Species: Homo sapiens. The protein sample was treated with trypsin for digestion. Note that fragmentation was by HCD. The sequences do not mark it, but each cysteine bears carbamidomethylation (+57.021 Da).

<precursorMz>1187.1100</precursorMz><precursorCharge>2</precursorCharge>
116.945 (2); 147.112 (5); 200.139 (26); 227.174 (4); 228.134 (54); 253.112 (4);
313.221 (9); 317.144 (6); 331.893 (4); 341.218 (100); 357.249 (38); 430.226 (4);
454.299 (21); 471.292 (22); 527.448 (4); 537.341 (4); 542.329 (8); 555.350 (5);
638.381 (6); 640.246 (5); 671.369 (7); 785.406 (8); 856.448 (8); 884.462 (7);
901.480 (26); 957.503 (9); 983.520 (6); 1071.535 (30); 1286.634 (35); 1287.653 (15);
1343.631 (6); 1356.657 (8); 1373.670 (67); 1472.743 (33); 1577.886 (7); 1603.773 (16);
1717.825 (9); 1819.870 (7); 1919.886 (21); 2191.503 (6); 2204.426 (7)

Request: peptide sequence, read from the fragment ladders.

The neutral mass calculated from the precursor m/z 1187.1100 and charge 2+ is 2372.205 Da.

y ions in order from the C-terminus, measured from water plus a proton (19.018):
y1 147.112: +128.094 = K
y3 357.249: +210.137 = maybe L/I + P; order not shown
y4 471.292: +114.043 = N
y5 542.329: +71.037 = A
y6 671.369: +129.040 = E
y7 785.406: +114.037 = N
y8 856.448: +71.042 = A
y9 957.503: +101.055 = T
y10 1071.535: +114.032 = N
y12 1286.634: +215.099 = maybe N + T, or Q + S; order not shown
y13 1373.670: +87.036 = S
y14 1472.743: +99.073 = V
y15 1603.773: +131.030 = M
y16 1717.825: +114.052 = N
From the last y ion to the intact peptide (MH+): 655.39 = a stretch that the mass alone does not identify

b ions in order from the N-terminus, measured from a proton (1.007):
b2 228.134: +227.127 = maybe A + R, or L/I + N, or Q + V; order not shown
b3 341.218: +113.084 = L/I
b4 454.299: +113.081 = L/I
b5 555.350: +101.051 = T
b? 901.480: +346.130 = a stretch that the mass alone does not identify

Given the precursor mass, the b ion at 555.350 and the y ion at 1717.825 break bonds that are 101.04 apart: T

From these steps alone: {227.127}LLTTNMVS{215.099}NTANEAN{210.137}K. Each L may be isoleucine.

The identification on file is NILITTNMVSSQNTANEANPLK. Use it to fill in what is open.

Gap 227.127 -> NI (227.127)
Gap 215.099 -> SQ (215.091)
Gap 210.137 -> PL (210.137)
Calculated mass 2372.201 Da; observed 2372.205 Da.

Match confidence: confident, 99%
Fragment annotation:
147.112 → y1
357.249 → y3
471.292 → y4
542.329 → y5
671.369 → y6
785.406 → y7
856.448 → y8
957.503 → y9
1071.535 → y10
1286.634 → y12
1373.670 → y13
1472.743 → y14
1603.773 → y15
1717.825 → y16
1919.886 → y18
228.134 → b2
341.218 → b3
454.299 → b4
555.350 → b5
901.480 → b8
1356.657 → y13-NH3
537.341 → b5-H2O
638.381 → b6-H2O
884.462 → b8-NH3
983.520 → b9-NH3
200.139 → a2
313.221 → a3
227.174 → internal-IL
317.144 → internal-TTN
430.226 → internal-ITTN